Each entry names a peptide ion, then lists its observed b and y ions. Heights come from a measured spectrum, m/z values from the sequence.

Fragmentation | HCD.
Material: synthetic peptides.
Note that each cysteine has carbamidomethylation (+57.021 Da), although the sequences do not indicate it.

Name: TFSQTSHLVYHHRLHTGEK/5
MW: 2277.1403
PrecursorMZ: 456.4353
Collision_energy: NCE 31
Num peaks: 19
147.113 75 y1
249.123 18 b2
333.177 18 y3
434.225 37 y4
489.267 55 y8++
542.959 64 y13+++
557.797 40 y9++
571.283 27 y5
571.969 36 y14+++
605.652 71 y15+++
677.349 60 y17+++
684.367 17 y6
688.863 73 y11++
745.405 100 y12++
813.934 12 y13++
840.469 12 y7
857.450 14 y14++
907.974 14 y15++
977.528 11 y8

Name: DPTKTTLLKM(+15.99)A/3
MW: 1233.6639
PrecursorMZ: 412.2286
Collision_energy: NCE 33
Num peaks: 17
213.087 21 b2
237.090 95 y2
239.638 9 y4++
296.180 6 y5++
314.135 9 b3
365.185 92 y3
442.230 7 b4
461.276 5 y8++
478.269 100 y4
511.799 15 y9++
543.277 8 b5
560.326 5 y10++
591.353 14 y5
644.325 12 b6
692.401 6 y6
757.409 4 b7
793.449 12 y7

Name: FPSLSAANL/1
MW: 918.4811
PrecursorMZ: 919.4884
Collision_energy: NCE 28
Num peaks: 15
132.102 1 y1
245.128 26 b2
246.145 15 y2
317.182 9 y3
332.160 41 b3
388.219 6 y4
445.245 47 b4
475.251 17 y5
532.277 57 b5
588.335 15 y6
603.314 76 b6
674.351 100 b7
675.367 5 y7
772.420 36 y8
788.394 61 b8

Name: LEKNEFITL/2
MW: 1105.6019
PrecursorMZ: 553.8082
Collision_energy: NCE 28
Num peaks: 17
132.102 18 y1
233.150 100 y2
243.134 9 b2
346.234 3 y3
371.229 2 b3
381.195 6 b6++
437.737 4 b7++
485.272 3 b4
488.261 16 b8++
493.302 1 y4
497.266 1 y8++
614.314 8 b5
761.383 33 b6
864.483 16 y7
874.467 48 b7
975.515 10 b8
993.525 6 y8

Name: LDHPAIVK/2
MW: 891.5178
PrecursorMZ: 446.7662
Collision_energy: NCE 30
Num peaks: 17
147.113 43 y1
229.118 8 b2
246.181 21 y2
264.181 2 y5++
267.637 1 b5++
332.711 66 y6++
359.265 7 y3
366.177 44 b3
390.224 20 y7++
430.302 8 y4
463.230 1 b4
527.355 100 y5
534.267 23 b5
647.351 35 b6
664.414 16 y6
746.420 12 b7
779.441 12 y7

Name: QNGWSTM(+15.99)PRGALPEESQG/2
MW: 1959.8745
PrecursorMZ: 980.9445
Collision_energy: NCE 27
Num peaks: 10
204.098 6 y2
243.109 9 b2
291.130 7 y3
646.268 100 y6
759.352 7 y7
879.399 7 b16++
1140.564 36 y11
1287.600 9 y12
1315.621 54 b12
1475.679 7 y14

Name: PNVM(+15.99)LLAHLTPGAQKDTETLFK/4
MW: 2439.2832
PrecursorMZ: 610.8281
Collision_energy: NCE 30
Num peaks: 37
147.113 62 y1
212.103 75 b2
294.181 49 y2
311.171 21 b3
407.265 7 y3
446.739 66 b8++
458.207 14 b4
491.266 15 y8++
503.281 24 b9++
508.313 18 y4
553.805 55 b10++
562.633 35 y15+++
568.303 10 b16+++
571.291 23 b5
586.312 18 y16+++
590.814 20 y10++
619.325 11 y11++
630.842 23 b12++
637.356 10 y5
661.702 17 y18+++
666.361 15 b13++
667.851 100 y12++
684.375 14 b6
710.714 25 y19+++
716.377 8 b20+++
718.375 54 y13++
738.403 38 y6
743.736 26 y20+++
755.412 28 b7
774.917 25 y14++
781.751 39 y21+++
843.446 21 y15++
853.430 67 y7
878.965 10 y16++
981.525 20 y8
1106.603 15 b10
1334.695 8 y12

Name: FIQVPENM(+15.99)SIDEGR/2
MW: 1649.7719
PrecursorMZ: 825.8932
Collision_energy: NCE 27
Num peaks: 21
175.119 1 y1
232.140 2 y2
261.160 11 b2
361.183 5 y3
389.218 75 b3
476.210 3 y4
488.287 13 b4
582.253 31 y10++
585.340 1 b5
589.294 1 y5
631.788 6 y11++
676.326 2 y6
695.817 2 y12++
752.359 1 y13++
823.361 1 y7
937.404 3 y8
975.460 1 b8
1066.447 2 y9
1163.500 100 y10
1262.568 13 y11
1390.627 4 y12